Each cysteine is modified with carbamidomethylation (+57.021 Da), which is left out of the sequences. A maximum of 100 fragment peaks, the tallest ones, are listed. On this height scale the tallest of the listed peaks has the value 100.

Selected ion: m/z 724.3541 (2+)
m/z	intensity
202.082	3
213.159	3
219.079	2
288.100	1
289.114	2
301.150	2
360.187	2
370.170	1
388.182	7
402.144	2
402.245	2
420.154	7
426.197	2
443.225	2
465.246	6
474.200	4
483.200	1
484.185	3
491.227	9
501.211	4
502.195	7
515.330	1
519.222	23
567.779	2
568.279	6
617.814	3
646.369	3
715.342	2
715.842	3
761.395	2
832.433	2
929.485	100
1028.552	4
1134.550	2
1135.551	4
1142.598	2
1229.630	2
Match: MSSNVPADMINLR
Estimated probability: 99%
Runners-up: none
Modifications: none; Formula: C59H102N18O20S2; Monoisotopic mass: 1446.6959 Da; Precursor error: -1.6 ppm; Intensity explained: 87%; Backbone bonds with an ion: 9 of 12; Neutral mass: 1446.694 Da
Annotation:
202.082: internal SN
219.079: b2
288.100: b3-H2O
289.114: internal SSN
301.150: internal SNV
388.182: internal SSNV
402.144: b4-H2O
402.245: y3
420.154: b4
465.246: y8++
474.200: internal DMIN
491.227: a5
501.211: b5-H2O
502.195: b5-NH3
515.330: y4
519.222: b5
646.369: y5
715.342: p-H2O++
715.842: p-NH3++
761.395: y6
832.433: y7
929.485: y8
1028.552: y9
1142.598: y10
1229.630: y11

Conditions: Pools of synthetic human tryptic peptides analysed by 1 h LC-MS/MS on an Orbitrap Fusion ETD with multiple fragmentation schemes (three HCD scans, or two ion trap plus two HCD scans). The sample: run type: standard. Fragmentation technique: HCD. Origin: chemical peptide synthesis.